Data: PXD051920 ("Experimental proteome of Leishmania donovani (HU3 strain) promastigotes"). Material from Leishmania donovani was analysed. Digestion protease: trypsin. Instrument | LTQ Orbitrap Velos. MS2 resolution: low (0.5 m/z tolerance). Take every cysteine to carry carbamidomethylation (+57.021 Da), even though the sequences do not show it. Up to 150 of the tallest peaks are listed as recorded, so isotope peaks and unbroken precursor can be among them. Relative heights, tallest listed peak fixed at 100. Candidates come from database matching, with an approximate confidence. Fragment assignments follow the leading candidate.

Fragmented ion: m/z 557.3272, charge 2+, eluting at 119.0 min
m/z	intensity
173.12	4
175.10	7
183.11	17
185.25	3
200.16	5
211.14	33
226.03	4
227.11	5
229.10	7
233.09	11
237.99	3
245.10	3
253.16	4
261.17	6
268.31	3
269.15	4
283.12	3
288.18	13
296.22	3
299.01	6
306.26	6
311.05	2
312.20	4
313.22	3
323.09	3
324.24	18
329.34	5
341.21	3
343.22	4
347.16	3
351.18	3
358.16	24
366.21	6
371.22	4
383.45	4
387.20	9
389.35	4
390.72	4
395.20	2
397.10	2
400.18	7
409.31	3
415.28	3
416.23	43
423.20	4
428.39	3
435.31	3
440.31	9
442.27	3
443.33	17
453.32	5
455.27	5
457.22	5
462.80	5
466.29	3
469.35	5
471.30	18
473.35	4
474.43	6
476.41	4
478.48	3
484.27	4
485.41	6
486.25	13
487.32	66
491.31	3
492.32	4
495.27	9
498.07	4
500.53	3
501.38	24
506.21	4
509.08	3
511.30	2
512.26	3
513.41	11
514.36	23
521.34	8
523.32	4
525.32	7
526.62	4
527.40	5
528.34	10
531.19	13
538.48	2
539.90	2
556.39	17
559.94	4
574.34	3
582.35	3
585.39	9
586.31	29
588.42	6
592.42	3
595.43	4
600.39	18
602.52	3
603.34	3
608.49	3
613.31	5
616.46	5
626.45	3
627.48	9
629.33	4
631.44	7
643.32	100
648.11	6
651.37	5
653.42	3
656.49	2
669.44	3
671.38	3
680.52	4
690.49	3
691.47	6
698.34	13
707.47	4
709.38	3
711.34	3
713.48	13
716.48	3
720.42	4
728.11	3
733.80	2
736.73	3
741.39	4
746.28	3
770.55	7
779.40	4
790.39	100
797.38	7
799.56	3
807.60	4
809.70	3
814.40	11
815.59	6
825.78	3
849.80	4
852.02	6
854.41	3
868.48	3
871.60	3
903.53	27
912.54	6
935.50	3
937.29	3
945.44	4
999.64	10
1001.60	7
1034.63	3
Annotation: [(175.10, "y1+ +R"), (416.23, "y4+ +PSG"), (487.32, "y5+ +A"), (586.31, "y6+ +V"), (643.32, "y7+ +G"), (790.39, "y8+ +F"), (903.53, "y9+ +I"), (211.14, "b2+ +IP"), (324.24, "b3+ +I"), (471.30, "b4+ +F"), (528.34, "b5+ +G"), (627.48, "b6+ +V"), (698.34, "b7+ +A"), (306.26, "b3-H2O+"), (453.32, "b4-H2O+"), (183.11, "a2+"), (296.22, "a3+"), (443.33, "a4+")]
Top hit: IPIFGVAPSGR
Chance of being right: 0.99
Mods: none; Mass error: +5.0 ppm; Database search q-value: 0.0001; Protein: Tob55, putative (LDBPK_291940, A0A3S5H7L5); Residues: 421-431; Taxon: Leishmania donovani; Neutral mass: 1112.640 Da; Order not fixed by the main ion series: I1-P2, P8-G10